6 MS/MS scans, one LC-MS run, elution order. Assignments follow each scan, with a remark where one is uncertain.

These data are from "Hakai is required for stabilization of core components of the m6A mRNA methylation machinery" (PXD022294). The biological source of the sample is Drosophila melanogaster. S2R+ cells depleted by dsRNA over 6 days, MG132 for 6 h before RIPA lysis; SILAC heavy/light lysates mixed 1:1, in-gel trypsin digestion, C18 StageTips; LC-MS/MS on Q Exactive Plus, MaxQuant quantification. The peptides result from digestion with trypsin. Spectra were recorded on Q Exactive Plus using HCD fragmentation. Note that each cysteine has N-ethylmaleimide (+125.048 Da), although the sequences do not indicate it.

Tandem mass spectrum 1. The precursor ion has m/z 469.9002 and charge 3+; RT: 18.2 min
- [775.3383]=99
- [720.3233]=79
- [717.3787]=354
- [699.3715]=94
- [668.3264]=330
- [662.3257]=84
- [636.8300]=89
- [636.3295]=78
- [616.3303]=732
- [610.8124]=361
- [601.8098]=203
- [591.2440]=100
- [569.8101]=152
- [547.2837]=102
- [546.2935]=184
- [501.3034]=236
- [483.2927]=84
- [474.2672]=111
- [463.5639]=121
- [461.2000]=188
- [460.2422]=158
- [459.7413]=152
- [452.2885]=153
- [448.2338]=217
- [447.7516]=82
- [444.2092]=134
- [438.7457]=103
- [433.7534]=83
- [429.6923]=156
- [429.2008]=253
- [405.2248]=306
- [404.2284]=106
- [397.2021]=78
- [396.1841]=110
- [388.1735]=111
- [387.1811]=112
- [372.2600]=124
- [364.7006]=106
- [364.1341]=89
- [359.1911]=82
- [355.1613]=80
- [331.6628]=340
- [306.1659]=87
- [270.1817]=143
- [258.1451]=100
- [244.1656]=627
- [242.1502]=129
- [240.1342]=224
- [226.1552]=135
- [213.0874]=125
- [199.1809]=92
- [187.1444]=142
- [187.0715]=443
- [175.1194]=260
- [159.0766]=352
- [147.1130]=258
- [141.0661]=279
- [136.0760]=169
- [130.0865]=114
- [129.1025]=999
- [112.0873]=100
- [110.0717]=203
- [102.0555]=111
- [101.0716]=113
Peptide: ADEKM(ox)VTDEKPK as its M+1 isotope
How sure: very strong
Modifications: oxidation on M5
Explained intensity: 60%
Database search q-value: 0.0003
Residues whose order the peaks leave open: none
Annotated peaks: 147.1130: y1; 244.1656: y2; 372.2600: y3; 501.3034: y4; 616.3303: y5; 717.3787: y6; 359.1911: y6^2; 546.2935: y9^2; 610.8124: y10^2; 668.3264: y11^2; 187.0715: b2; 444.2092: b4; 591.2440: b5; 396.1841: b7^2; 129.1025: y1-H2O; 130.0865: y1-NH3; 226.1552: y2-H2O; 483.2927: y4-H2O; 242.1502: y4-H2O^2; 699.3715: y6-H2O; 601.8098: y10-H2O^2; 636.3295: y11-CH4SO^2; 387.1811: b7-H2O^2; 159.0766: a2; 448.2338: p-CH4SO^3; 463.5639: p-H2O^3; 240.1342: int. EK-H2O; 258.1451: int. EK; 102.0555: E immonium; 636.8300: y11-CH4SO^2+i

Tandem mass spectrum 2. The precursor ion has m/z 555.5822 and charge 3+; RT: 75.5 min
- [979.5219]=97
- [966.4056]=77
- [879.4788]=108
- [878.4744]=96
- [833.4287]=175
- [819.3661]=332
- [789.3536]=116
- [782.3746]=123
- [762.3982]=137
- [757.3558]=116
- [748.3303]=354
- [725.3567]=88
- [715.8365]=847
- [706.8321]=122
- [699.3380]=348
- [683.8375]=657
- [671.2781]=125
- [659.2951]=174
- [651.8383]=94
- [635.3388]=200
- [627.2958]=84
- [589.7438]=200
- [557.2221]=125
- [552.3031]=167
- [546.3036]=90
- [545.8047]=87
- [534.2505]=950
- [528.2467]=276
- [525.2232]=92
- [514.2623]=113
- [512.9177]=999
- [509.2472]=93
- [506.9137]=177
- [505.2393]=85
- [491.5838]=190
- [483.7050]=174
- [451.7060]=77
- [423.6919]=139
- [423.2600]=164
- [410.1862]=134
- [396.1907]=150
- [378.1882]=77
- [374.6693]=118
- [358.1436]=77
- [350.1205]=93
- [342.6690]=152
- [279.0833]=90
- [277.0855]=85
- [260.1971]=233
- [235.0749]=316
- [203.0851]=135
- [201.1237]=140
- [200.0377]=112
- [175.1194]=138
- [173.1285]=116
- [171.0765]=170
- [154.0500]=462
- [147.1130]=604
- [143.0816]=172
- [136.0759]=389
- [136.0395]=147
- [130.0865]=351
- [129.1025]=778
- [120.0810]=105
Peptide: SM(ox)LREDAMM(diox)EYLK
How sure: weak
Competing matches: SM(ox)LREDAM(diox)MEYLK, very weak
Localization is not certain.
Annotated peaks for the first candidate: 147.1130: y1; 260.1971: y2; 423.2600: y3; 552.3031: y4; 423.6919: y6^2; 659.2951: y10^2; 715.8365: y11^2; 789.3536: y12^2; 235.0749: b2; 748.3303: b6; 374.6693: b6^2; 819.3661: b7; 410.1862: b7^2; 557.2221: b9^2; 129.1025: y1-H2O; 130.0865: y1-NH3; 706.8321: y11-H2O^2; 757.3558: y12-CH4SO^2; 171.0765: b2-CH4SO; 534.2505: p-CH4SO^3; 514.2623: int. LRED; 136.0759: Y immonium

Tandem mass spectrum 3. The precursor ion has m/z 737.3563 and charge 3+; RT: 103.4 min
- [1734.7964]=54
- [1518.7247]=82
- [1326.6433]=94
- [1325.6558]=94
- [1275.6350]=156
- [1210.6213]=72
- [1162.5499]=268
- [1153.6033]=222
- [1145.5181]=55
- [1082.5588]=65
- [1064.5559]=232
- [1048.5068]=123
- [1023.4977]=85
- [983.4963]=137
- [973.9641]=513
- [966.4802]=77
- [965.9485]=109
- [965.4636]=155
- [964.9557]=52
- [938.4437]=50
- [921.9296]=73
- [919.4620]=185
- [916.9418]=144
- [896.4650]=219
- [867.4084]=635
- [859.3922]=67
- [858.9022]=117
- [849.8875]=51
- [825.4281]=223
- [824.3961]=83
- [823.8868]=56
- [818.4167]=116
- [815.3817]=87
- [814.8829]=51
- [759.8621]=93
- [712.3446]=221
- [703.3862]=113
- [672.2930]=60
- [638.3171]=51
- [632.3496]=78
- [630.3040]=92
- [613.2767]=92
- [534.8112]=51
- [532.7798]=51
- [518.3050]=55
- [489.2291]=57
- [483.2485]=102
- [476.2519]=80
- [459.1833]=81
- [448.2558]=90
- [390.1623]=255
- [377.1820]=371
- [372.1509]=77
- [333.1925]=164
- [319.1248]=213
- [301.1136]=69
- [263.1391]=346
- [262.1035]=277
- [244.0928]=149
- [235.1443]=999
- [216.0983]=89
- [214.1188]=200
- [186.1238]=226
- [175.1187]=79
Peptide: YVNVSQNELNETDANGKWK as its M+1 isotope
How sure: very strong
Modifications: none
Explained intensity: 65%
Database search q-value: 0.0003
Residues whose order the peaks leave open: N7-E8, G16-K17, W18-K19
Annotated peaks: 333.1925: y2; 518.3050: y4; 632.3496: y5; 703.3862: y6; 818.4167: y7; 919.4620: y8; 1048.5068: y9; 1162.5499: y10; 1275.6350: y11; 638.3171: y11^2; 1518.7247: y13; 759.8621: y13^2; 823.8868: y14^2; 867.4084: y15^2; 916.9418: y16^2; 973.9641: y17^2; 1023.4977: y18^2; 263.1391: b2; 377.1820: b3; 476.2519: b4; 1145.5181: y10-NH3; 814.8829: y14-H2O^2; 815.3817: y14-NH3^2; 858.9022: y15-NH3^2; 964.9557: y17-H2O^2; 235.1443: a2; 448.2558: a4; 186.1238: int. GK; 214.1188: int. VN; 216.0983: int. SQ; 244.0928: int. NE; 301.1136: int. DAN; 372.1509: int. QNE; 459.1833: int. SQNE; 824.3961: y14^2+i; 965.4636: y17-H2O^2+i

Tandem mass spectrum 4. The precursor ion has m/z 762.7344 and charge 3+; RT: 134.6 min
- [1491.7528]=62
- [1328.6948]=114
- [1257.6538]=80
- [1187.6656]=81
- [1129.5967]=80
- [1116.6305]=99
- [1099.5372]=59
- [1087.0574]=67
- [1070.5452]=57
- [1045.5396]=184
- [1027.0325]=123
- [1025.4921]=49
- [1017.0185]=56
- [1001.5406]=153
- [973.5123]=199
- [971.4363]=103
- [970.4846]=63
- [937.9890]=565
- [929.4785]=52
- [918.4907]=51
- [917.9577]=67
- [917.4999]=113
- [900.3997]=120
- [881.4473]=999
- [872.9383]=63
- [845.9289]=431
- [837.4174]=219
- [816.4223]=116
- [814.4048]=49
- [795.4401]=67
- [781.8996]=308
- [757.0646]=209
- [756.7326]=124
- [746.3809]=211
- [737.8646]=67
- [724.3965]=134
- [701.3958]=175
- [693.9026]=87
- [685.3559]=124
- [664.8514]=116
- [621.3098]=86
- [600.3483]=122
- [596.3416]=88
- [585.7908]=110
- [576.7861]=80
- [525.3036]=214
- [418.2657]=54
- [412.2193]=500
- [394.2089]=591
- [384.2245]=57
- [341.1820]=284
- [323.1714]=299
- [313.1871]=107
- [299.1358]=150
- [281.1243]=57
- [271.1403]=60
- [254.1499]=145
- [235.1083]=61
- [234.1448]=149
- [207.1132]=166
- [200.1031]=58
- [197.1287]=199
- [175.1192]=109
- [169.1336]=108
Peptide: (+26)-LGGSALAQAYAQQGKDTPNLTR
How sure: strong
Modifications: an acetaldehyde adduct on the N-terminus
Mass error: +2.2 ppm
Explained intensity: 80%
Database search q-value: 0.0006
Residues whose order the peaks leave open: L1-G2, G14-K15, P18-T21
Annotated peaks: 175.1192: y1; 600.3483: y5; 701.3958: y6; 816.4223: y7; 1001.5406: y9; 1129.5967: y10; 1257.6538: y11; 1328.6948: y12; 664.8514: y12^2; 1491.7528: y13; 746.3809: y13^2; 781.8996: y14^2; 845.9289: y15^2; 881.4473: y16^2; 937.9890: y17^2; 973.5123: y18^2; 1017.0185: y19^2; 1045.5396: y20^2; 197.1287: b2; 254.1499: b3; 341.1820: b4; 412.2193: b5; 525.3036: b6; 596.3416: b7; 724.3965: b8; 795.4401: b9; 737.8646: y13-NH3^2; 837.4174: y15-NH3^2; 872.9383: y16-NH3^2; 929.4785: y17-NH3^2; 323.1714: b4-H2O; 394.2089: b5-H2O; 169.1336: a2; 313.1871: a4; 384.2245: a5; 756.7326: p-H2O^3; 757.0646: p-NH3^3; 200.1031: int. AQ; 207.1132: int. AY-CO; 235.1083: int. AY; 271.1403: int. AQA

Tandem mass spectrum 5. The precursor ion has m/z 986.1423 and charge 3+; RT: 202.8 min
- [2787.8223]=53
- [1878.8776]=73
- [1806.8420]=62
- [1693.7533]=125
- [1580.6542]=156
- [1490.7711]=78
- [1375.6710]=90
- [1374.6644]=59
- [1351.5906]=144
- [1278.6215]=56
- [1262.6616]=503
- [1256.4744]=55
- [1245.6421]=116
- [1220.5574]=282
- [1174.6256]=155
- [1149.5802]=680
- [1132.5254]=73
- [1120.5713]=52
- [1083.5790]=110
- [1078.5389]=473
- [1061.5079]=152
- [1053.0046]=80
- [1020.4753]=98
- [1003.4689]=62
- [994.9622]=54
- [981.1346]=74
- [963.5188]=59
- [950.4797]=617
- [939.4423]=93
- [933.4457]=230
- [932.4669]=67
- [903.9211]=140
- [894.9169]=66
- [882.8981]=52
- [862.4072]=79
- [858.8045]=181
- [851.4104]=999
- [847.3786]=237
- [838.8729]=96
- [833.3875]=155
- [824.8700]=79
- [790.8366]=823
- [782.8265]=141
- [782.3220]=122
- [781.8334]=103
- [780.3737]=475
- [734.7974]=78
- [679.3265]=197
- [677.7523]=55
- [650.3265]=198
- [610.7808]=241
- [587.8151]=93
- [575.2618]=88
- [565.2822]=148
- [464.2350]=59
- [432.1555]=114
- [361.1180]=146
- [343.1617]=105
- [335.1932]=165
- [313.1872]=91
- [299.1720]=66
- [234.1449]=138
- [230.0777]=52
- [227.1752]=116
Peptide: ILGHNDPDASEAMNDILAQVATNTETSK as its M+1 isotope
How sure: very strong
Modifications: none
Explained intensity: 85%
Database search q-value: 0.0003
Residues whose order the peaks leave open: G3-D6, P7-D8, S27-K28
Annotated peaks: 234.1449: y2; 335.1932: y3; 464.2350: y4; 565.2822: y5; 679.3265: y6; 780.3737: y7; 851.4104: y8; 950.4797: y9; 1078.5389: y10; 1149.5802: y11; 1262.6616: y12; 1490.7711: y14; 227.1752: b2; 650.3265: b6; 862.4072: b8; 933.4457: b9; 1020.4753: b10; 575.2618: b11^2; 1220.5574: b12; 610.7808: b12^2; 1351.5906: b13; 1580.6542: b15; 790.8366: b15^2; 1693.7533: b16; 847.3786: b16^2; 1806.8420: b17; 903.9211: b17^2; 939.4423: b18^2; 1003.4689: b19^2; 1053.0046: b20^2; 932.4669: y9-H2O; 1061.5079: y10-NH3; 1245.6421: y12-NH3; 781.8334: b15-H2O^2; 782.3220: b15-NH3^2; 838.8729: b16-NH3^2; 894.9169: b17-H2O^2; 994.9622: b19-NH3^2; 230.0777: int. ND; 299.1720: int. AQV; 313.1872: int. LAQ; 343.1617: int. NDI; 361.1180: int. MND; 432.1555: int. AMND; 782.8265: b15-NH3^2+i

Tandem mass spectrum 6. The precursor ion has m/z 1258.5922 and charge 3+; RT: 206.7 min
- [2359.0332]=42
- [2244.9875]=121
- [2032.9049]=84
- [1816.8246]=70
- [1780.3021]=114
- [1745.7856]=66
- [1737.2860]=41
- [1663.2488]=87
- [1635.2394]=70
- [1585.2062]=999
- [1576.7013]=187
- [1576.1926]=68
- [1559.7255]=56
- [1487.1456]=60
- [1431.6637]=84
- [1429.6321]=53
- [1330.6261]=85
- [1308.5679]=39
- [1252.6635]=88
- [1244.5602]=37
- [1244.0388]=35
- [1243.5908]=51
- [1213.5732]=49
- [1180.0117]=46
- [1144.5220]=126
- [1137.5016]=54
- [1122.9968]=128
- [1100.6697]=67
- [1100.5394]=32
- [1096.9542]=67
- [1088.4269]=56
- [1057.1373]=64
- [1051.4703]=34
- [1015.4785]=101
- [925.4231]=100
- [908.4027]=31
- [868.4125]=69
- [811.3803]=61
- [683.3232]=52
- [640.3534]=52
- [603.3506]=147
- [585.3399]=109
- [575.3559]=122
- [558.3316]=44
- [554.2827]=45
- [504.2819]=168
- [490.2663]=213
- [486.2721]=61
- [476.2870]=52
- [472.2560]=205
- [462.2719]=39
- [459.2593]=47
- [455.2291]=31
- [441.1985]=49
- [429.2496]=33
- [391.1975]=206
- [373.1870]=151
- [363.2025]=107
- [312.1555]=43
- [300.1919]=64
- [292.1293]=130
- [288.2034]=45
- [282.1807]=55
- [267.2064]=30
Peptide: VISFGVPVDELEQNPDSEAGEQTSVEFCGGTHLR as its M+2 isotope
How sure: very strong
Modifications: only the fixed ones
Explained intensity: 71%
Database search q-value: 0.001
Residues whose order the peaks leave open: V1-I2, P7-V8, E10-L11, P15-D16, S17-E18, G20-E21, G29-H32, L33-R34
Annotated peaks: 288.2034: y2; 640.3534: y6; 868.4125: y7; 1015.4785: y8; 1144.5220: y9; 1243.5908: y10; 1330.6261: y11; 1431.6637: y12; 1559.7255: y13; 1745.7856: y15; 1816.8246: y16; 2032.9049: y18; 2244.9875: y20; 1122.9968: y20^2; 2359.0332: y21; 1180.0117: y21^2; 1244.0388: y22^2; 1308.5679: y23^2; 1429.6321: y25^2; 1487.1456: y26^2; 1585.2062: y28^2; 1663.2488: y30^2; 1780.3021: y32^2; 300.1919: b3; 504.2819: b5; 603.3506: b6; 1576.1926: y28-H2O^2; 1576.7013: y28-NH3^2; 282.1807: b3-H2O; 429.2496: b4-H2O; 486.2721: b5-H2O; 585.3399: b6-H2O; 476.2870: a5; 575.3559: a6; 292.1293: int. SFG; 312.1555: int. PVD; 391.1975: int. SFGV; 441.1985: int. PVDE; 554.2827: int. PVDEL; 683.3232: int. PVDELE